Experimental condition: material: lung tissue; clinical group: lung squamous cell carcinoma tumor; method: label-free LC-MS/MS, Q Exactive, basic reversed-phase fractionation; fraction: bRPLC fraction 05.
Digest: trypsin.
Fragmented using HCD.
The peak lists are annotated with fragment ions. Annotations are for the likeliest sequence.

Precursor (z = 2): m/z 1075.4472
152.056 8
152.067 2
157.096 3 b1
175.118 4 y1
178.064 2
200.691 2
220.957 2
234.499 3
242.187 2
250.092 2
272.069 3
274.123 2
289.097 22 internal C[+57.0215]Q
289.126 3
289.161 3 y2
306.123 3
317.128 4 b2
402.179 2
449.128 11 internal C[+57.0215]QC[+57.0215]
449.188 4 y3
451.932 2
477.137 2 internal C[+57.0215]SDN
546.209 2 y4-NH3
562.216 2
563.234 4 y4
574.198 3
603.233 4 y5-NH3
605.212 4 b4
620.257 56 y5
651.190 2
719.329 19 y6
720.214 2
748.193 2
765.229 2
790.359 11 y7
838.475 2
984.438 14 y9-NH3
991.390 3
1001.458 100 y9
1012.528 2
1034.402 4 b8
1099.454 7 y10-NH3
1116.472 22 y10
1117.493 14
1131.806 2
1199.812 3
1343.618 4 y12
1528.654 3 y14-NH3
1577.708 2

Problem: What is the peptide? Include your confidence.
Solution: [+43.0058]-LC[+57.0215]QC[+57.0215]SDNIDPNAVGNC[+57.0215]NR
Confidence: 0.99